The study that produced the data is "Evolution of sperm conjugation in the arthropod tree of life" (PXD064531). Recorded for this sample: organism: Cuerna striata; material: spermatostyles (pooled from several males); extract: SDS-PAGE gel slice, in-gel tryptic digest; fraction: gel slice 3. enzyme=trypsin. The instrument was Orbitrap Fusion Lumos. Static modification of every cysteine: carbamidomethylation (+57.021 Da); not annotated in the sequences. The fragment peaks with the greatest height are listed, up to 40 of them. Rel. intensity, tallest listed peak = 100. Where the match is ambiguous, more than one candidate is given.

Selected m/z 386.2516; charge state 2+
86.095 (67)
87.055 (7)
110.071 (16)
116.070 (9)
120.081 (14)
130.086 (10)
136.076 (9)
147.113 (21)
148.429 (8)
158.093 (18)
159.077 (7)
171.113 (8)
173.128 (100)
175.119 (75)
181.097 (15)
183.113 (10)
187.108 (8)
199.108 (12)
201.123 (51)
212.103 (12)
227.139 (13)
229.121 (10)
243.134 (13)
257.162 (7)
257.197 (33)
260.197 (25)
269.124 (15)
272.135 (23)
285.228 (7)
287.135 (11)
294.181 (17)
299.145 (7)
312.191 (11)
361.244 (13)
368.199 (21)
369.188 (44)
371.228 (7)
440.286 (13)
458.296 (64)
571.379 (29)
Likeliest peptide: SLIPTLK (99%)
Explained intensity: 54%
Backbone bonds with an ion: 5 of 6
Observed mass: 770.489 Da
Stretches of unproven order: S1-L2
Identified fragments: [(147.113, "y1"), (260.197, "y2"), (361.244, "y3"), (458.296, "y4"), (571.379, "y5"), (201.123, "b2"), (130.086, "y1-NH3"), (440.286, "y4-H2O"), (183.113, "b2-H2O"), (173.128, "a2"), (171.113, "internal PT-CO"), (181.097, "internal PT-H2O"), (199.108, "internal PT"), (294.181, "internal IPT-H2O"), (312.191, "internal IPT"), (86.095, "immonium L/I")]